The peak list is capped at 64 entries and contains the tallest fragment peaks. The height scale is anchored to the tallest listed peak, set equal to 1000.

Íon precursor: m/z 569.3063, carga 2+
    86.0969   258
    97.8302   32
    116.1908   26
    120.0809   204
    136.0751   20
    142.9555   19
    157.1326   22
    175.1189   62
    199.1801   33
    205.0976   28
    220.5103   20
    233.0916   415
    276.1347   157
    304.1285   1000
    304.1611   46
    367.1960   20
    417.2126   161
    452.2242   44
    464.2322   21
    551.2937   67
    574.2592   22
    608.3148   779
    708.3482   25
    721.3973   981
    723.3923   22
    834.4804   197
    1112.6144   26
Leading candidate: [Formyl]-GFAIIGVNYR, probability 0.90
Molecular formula: C53H80N14O14
Matched intensity: 93%
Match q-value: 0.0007
Residues the ladder does not order: G1-F2, N8-Y9
Labelled peaks: 86.0969 (Imm-L/I); 120.0809 (Imm-F); 136.0751 (Imm-Y); 175.1189 (y1); 205.0976 (a2); 233.0916 (b2); 276.1347 (a3); 304.1285 (b3); 417.2126 (b4); 452.2242 (y3); 551.2937 (y4); 608.3148 (y5); 721.3973 (y6); 834.4804 (y7)

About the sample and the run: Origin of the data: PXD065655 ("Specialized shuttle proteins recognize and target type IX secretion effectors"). The sample is from Flavobacterium johnsoniae. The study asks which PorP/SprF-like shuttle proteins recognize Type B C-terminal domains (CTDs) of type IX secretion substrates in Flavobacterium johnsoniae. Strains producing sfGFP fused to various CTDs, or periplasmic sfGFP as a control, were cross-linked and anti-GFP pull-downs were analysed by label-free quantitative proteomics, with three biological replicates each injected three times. Sample details: strain: CJ1827 (streptomycin-resistant derivative of ATCC 17061); material: cell lysate; medium: Casitone Yeast Extract (CYE); extract: anti-GFP co-immunoprecipitation after DSSO cross-linking. Digestion of the proteins employed trypsin. Acquisition instrument: Q Exactive Plus. Multiply charged fragments may be listed at their singly charged m/z, since the data were charge-deconvoluted.